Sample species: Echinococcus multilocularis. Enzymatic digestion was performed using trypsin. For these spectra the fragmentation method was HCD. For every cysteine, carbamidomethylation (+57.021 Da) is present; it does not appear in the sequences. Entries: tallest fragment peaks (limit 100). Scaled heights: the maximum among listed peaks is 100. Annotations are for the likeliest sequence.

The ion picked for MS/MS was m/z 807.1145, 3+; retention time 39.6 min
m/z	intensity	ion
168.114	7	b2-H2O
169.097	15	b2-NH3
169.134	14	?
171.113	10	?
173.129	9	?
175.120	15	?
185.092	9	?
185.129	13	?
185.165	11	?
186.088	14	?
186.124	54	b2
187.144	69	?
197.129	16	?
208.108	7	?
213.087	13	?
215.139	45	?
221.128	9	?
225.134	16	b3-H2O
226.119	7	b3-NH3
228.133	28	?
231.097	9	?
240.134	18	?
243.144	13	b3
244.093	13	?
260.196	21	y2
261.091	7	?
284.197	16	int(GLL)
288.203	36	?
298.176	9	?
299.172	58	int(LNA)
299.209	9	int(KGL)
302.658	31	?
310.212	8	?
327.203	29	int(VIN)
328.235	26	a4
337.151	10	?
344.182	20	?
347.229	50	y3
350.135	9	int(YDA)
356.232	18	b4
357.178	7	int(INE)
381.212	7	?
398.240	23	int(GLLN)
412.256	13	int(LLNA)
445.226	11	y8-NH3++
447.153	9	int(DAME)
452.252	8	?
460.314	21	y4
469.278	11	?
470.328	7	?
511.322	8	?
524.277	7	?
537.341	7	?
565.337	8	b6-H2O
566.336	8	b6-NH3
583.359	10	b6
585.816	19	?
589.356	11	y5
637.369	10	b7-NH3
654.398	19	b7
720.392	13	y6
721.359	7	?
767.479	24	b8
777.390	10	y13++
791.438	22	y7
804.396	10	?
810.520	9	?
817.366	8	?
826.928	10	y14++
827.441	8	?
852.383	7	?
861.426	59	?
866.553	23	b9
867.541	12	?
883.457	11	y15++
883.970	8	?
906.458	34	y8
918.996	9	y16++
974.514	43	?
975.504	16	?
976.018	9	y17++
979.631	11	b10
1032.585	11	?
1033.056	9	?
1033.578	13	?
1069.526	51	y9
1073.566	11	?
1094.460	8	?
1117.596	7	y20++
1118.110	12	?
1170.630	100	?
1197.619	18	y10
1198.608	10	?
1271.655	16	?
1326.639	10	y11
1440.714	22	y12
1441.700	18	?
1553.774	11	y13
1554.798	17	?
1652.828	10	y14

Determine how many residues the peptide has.
It has 22 residues.

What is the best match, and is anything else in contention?
GKGLLNAIVINEKYDAMEISLK
Probability: 99%
Looks chimeric with: TLETPVLGCLQDLR, charge 2, m/z 807.93; its peaks: y1 175.12, b2 215.14, y2 288.20, b3 344.18, y7 861.43, y8 974.51, y10 1170.63